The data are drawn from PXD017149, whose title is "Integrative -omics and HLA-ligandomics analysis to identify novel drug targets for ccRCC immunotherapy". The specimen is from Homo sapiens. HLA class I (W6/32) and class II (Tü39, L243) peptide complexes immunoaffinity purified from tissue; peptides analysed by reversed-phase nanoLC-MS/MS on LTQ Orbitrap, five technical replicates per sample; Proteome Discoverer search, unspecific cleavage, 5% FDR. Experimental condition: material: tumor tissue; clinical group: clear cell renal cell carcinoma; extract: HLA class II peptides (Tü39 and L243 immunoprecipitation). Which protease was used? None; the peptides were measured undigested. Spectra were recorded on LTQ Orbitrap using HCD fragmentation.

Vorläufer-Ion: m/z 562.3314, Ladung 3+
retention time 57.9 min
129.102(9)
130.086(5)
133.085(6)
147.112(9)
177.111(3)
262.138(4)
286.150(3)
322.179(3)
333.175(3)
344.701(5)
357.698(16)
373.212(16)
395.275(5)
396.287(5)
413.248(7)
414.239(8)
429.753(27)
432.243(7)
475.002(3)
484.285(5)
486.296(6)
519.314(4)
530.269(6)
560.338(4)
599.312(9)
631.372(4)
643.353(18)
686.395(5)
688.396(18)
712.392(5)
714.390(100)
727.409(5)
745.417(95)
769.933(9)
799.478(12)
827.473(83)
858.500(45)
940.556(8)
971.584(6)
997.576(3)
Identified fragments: 147.112 (y1 +K); 262.138 (y2 +D); 333.175 (y3 +A); 432.243 (y4 +V); 560.338 (y5 +K); 631.372 (y6 +A); 688.396 (y7 +G); 344.701 (y7++); 745.417 (y8 +G); 373.212 (y8++); 858.500 (y9 +L); 429.753 (y9++); 971.584 (y10 +I); 486.296 (y10++); 519.314 (y15+++); 286.150 (b2 +ER); 530.269 (b4 +PF); 643.353 (b5 +L); 322.179 (b5++); 714.390 (b6 +A); 357.698 (b6++); 827.473 (b7 +I); 414.239 (b7++); 940.556 (b8 +L); 997.576 (b9 +G); 769.933 (b15++); 129.102 (y1-H2O); 130.086 (y1-NH3); 727.409 (y8-H2O); 686.395 (a6); 799.478 (a7)
Interpretation: ERPFLAILGGAKVADK - confident
Formula: C77H129N21O21
Theoretical neutral mass: 1683.9672 Da
Precursor error: +3.1 ppm
Bonds covered: 14 of 15
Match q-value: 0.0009
Residues whose order the peaks leave open: P3-F4